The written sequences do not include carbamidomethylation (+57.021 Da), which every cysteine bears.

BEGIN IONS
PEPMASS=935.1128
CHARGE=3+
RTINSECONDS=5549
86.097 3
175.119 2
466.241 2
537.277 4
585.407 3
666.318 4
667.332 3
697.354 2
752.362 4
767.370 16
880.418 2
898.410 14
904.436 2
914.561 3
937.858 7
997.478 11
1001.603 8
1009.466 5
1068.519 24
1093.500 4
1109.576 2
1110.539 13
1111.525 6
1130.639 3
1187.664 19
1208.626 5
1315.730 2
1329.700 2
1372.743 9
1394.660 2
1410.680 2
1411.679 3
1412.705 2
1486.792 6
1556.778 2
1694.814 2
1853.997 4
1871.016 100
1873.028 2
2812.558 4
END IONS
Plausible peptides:
#1 YVVENFQETPSVGDGLAVMTEAYQR (99%)
PTMs: none
Chemical formula: C123H187N31O42S
Calculated monoisotopic mass: 2802.3171 Da
Precursor error: -0.2 ppm
Cleavages seen: 12 of 24
Measured neutral mass: 2802.317 Da
Matched peaks: {"86.097": "imm(L/I)", "175.119": "y1", "466.241": "y3", "537.277": "y4", "666.318": "y5", "752.362": "b6", "767.370": "y6", "880.418": "b7", "898.410": "y7", "997.478": "y8", "1009.466": "b8", "1068.519": "y9", "1093.500": "b9-NH3", "1410.680": "y13"}

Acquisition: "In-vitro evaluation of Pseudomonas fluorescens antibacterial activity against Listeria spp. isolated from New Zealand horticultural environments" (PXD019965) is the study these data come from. Species sampled: Pseudomonas fluorescens. Sample conditions: material: cells; medium: BHI broth; time: 24 h growth; extract: whole-cell lysate, tryptic digest. Digestion was done with trypsin. Source instrument: TripleTOF 6600.